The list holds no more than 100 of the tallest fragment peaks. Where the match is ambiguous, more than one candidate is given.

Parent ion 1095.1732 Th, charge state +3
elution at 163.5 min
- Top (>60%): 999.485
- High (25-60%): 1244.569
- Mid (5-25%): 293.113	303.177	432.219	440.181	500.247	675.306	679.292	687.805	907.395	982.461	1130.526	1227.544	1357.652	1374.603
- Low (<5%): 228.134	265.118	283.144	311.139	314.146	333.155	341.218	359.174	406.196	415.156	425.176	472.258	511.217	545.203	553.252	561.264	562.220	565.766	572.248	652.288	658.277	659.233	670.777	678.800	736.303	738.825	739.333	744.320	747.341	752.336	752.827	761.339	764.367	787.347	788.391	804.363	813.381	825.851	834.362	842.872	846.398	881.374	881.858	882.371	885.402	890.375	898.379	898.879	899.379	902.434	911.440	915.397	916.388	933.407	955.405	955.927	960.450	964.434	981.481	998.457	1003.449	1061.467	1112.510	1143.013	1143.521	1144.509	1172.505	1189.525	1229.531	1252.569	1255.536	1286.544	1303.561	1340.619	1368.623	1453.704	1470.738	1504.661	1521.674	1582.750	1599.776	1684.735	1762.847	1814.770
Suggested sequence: ADNNFNKEQQNAFYEILNMPNLNEEQR - 0.99
Modifications: none; Theoretical neutral mass: 3282.5000 Da; Error: -0.7 ppm; Matched intensity: 87%; Bond coverage: 21 of 26; Organism: Staphylococcus aureus; Order taken from the database: A1-N4, N6-K7, Q26-R27
Assignments: 999.485: y8 | 1244.569: y10 | 1130.526: y9 | 1357.652: y11 | 303.177: y2 | 675.306: y5 | 293.113: internal YE | 687.805: b12++ | 500.247: y8++ | 1227.544: y10-NH3 | 982.461: y8-NH3 | 440.181: internal FYE | 432.219: y3 | 679.292: b12-NH3++ | 907.395: b15++ | 1374.603: b12 | 1470.738: y12 | 1340.619: y11-NH3 | 933.407: b8 | 561.264: y4 | 902.434: y7 | 406.196: internal YEI | 1061.467: b9 | 761.339: b13++ | 562.220: b5 | 788.391: y6 | 1189.525: b10 | 1143.521: b19++ isotope | 311.139: internal FY | 752.827: b13-NH3++ | 1521.674: b13 | 283.144: internal FY-CO | 899.379: b15-NH3++ isotope | 1599.776: y13 | 228.134: internal LN | 898.879: b15-NH3++ | 1303.561: b11 | 834.362: b14-NH3++ | 1143.013: b19++ | 1762.847: y14 | 842.872: b14++ | 565.766: y9++ | 652.288: b11++ | 804.363: b7 | 333.155: internal NAF | 915.397: b8-H2O | 341.218: internal ILN | 359.174: internal LNM | 981.481: y8-H2O | 415.156: b4 | 1582.750: y13-NH3 | 1684.735: b14 | 1172.505: b10-NH3 | 1453.704: y12-NH3 | 658.277: y5-NH3 | 752.336: b13-H2O++ | 265.118: internal YE-CO | 916.388: b8-NH3 | 898.379: b15-H2O++ | 545.203: b5-NH3 | 1112.510: y9-H2O | 472.258: internal ILNM | 314.146: internal QNA | 885.402: y7-NH3 | 511.217: internal AFYE | 1286.544: b11-NH3 | 678.800: b12-H2O++

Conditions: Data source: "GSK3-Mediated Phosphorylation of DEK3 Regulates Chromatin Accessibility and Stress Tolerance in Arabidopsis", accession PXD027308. The sample was obtained from Arabidopsis thaliana. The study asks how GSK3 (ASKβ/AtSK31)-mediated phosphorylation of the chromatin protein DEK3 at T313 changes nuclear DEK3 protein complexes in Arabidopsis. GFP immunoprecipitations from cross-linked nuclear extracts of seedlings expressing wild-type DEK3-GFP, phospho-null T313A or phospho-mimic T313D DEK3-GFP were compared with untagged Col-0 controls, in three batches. Sample details: material: seedling nuclei; time: 10 days old; genotype: DEK3 T313D-GFP (phospho-mimic); treatment: GFP immunoprecipitation; extract: anti-GFP pull-down of cross-linked nuclear extract. Protease: trypsin. Instrument: Q Exactive (fragmentation by HCD).